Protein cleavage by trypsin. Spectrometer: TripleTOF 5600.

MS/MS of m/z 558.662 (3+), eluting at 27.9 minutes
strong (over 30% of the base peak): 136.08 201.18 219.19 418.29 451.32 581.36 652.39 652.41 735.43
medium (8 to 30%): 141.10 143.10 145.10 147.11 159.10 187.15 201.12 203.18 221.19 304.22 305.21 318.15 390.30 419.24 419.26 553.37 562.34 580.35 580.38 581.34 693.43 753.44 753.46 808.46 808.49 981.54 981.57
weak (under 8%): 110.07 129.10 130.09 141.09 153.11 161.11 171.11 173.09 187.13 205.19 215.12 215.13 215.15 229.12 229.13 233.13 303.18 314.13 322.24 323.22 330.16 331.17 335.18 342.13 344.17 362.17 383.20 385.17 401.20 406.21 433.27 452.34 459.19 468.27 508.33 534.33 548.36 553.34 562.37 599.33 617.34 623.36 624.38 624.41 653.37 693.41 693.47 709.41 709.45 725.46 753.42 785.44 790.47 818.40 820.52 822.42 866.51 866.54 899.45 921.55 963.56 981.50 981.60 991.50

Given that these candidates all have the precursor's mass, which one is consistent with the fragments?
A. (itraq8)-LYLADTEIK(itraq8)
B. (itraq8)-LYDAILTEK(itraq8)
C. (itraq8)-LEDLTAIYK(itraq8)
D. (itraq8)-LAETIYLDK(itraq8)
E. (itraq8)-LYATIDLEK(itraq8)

Select E ((itraq8)-LYATIDLEK(itraq8)). Matched b and y ions by option: 5 for A, 4 for B, 2 for C, 2 for D and 11 for E.

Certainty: confident, 99%
Interpreted peaks:
| m/z | ion |
|---|---|
| 136.08 | Y immonium |
| 201.12 | internal ID-CO |
| 229.12 | internal ID |
| 305.21 | tag ion |
| 330.16 | internal TID |
| 390.30 | a1 |
| 401.20 | internal ATID |
| 418.29 | b1 |
| 451.32 | y1 |
| 553.37 | a2 |
| 562.34 | y2-H2O |
| 580.35 | y2 |
| 581.36 | b2 |
| 624.41 | a3 |
| 652.39 | b3 |
| 693.43 | y3 |
| 735.43 | b4-H2O |
| 753.44 | b4 |
| 790.47 | y4-H2O |
| 808.46 | y4 |
| 866.54 | b5 |
| 921.55 | y5 |
| 963.56 | b6-H2O |
| 981.57 | b6 |